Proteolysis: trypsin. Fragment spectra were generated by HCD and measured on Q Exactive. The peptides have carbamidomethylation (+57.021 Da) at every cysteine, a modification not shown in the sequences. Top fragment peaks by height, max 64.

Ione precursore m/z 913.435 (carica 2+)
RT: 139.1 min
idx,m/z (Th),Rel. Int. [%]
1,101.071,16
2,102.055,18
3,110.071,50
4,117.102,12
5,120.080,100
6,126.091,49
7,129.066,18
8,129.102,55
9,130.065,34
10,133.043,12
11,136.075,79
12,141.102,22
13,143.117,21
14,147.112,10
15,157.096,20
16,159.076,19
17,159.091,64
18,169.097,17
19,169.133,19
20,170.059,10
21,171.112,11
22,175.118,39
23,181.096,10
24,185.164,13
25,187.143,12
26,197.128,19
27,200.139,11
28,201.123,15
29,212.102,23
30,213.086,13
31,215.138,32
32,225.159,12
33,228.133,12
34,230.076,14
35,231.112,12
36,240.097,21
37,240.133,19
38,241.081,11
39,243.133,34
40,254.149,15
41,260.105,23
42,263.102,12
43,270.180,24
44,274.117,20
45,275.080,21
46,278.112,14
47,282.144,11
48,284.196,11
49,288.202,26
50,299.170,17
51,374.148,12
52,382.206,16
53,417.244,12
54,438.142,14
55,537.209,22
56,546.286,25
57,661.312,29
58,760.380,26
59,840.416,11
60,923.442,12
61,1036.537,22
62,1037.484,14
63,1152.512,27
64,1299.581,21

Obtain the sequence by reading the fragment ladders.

The neutral mass is 1824.855 Da for the 2+ precursor at m/z 913.435.

y fragments, read from the C-terminus, starting with one water and one proton (19.018):
y1 175.118: +156.100 = R
y2 288.202: +113.084 = L/I
y3 417.244: +129.042 = E
y4 546.286: +129.042 = E
y5 661.312: +115.026 = D
y6 760.380: +99.068 = V
y7 923.442: +163.062 = Y
y8 1037.484: +114.042 = N
y9 1152.512: +115.028 = D
y10 1299.581: +147.069 = F
What remains between the final y ion and the whole peptide (MH+)? 526.28 = a gap, left open

Start at 1.007 (a proton) and follow the b series from the N-terminus:
b? 157.096: +156.089 = possibly R, or G + V (order not shown)
b? 270.180: +113.084 = L/I

The complement of y 1299.581 lies 257.11 from b 270.180: possibly A + W, or E + Q (order not shown)

These singly charged ions give only part of the sequence: [156.089]L[257.11]FDNYVDEELR. Each L may be isoleucine.

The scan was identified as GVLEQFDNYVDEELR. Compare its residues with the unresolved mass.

156.089: GV, 156.090 by calculation
257.11: EQ, 257.101 by calculation
Whole peptide: calculated 1824.853 Da, measured 1824.855.

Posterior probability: 99%
Fragment ions:
ion	m/z
imm(Q)	101.071
imm(E)	102.055
imm(F)	120.080
a2	129.102
imm(Y)	136.075
b2	157.096
y1	175.118
b3	270.180
y2	288.202
y3	417.244
y4	546.286
y5	661.312
y6	760.380
y7	923.442
y8	1037.484
y9	1152.512
y10	1299.581